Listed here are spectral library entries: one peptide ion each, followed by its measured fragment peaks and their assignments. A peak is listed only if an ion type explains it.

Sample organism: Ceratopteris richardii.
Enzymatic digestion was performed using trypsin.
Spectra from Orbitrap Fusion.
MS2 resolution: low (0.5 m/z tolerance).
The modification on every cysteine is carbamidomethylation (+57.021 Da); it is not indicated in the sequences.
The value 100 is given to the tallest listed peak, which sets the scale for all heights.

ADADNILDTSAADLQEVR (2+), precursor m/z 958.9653
600.2 (17) "b_6",
644.3 (18) "y_5",
696.3 (17) "b_7-NH3",
713.4 (14) "b_7",
759.3 (66) "y_6",
760.4 (15) "y_6 M+1",
828.4 (26) "b_8",
830.5 (53) "y_7 or y_15++",
901.5 (47) "y_8",
911.4 (14) "b_9-H2O",
923.4 (20) "y_17++",
929.5 (14) "b_9",
988.5 (30) "y_9",
989.5 (22) "y_9 M+1",
1069.5 (21) "b_11-H2O",
1089.5 (35) "y_10",
1090.5 (22) "y_10 M+1",
1158.5 (17) "b_12",
1204.6 (75) "y_11",
1205.6 (18) "y_11 M+1",
1317.6 (100) "y_12",
1318.5 (44) "y_12 M+1",
1430.8 (15) "y_13"
P(correct): 99%